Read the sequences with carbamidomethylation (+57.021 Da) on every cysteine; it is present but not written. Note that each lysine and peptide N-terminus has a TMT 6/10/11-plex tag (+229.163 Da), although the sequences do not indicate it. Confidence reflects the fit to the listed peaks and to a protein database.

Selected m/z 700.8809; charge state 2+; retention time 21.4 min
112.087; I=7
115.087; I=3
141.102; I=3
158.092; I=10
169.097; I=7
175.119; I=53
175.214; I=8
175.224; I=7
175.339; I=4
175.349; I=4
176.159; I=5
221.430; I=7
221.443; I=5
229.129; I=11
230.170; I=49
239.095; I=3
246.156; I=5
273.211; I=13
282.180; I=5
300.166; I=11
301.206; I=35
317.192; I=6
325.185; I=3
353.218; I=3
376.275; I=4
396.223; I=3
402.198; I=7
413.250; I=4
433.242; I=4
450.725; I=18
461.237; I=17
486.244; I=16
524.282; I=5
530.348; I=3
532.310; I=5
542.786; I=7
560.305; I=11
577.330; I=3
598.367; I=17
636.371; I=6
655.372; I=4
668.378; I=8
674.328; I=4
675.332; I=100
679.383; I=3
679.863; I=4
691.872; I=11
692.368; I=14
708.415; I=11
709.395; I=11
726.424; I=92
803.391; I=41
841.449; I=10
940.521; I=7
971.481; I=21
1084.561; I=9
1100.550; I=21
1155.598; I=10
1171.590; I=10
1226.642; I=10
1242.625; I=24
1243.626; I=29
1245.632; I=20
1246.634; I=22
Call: ACVDQPALAAR
Confidence: secure, 99%
Other contenders: none in contention
Modifications: only the fixed ones | Intensity explained: 71% | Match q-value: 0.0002
Peak identities: 112.087 is imm. R-NH3; 141.102 is PA-CO internal; 158.092 is y1-NH3; 169.097 is PA internal; 175.119 is y1; 229.129 is y2-NH3; 230.170 is cleaved tag; 246.156 is y2; 273.211 is a1; 282.180 is PAL internal; 300.166 is y3-NH3; 301.206 is b1; 317.192 is y3; 353.218 is PALA internal; 413.250 is y4-NH3; 433.242 is a2; 461.237 is b2; 532.310 is a3; 560.305 is b3; 598.367 is y6; 675.332 is b4; 691.872 is prec-H2O 2+; 692.368 is prec-NH3 2+; 709.395 is y7-NH3; 726.424 is y7; 803.391 is b5; 841.449 is y8; 940.521 is y9; 971.481 is b7; 1084.561 is b8; 1100.550 is y10; 1155.598 is b9; 1226.642 is b10

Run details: Organism(s): Oceanidesulfovibrio marinus. Sample details: run type: fraction series; strain: CS1; material: cells. The protease here was trypsin. The peptide ions were fragmented by HCD; the mass spectrometer was Q Exactive Plus.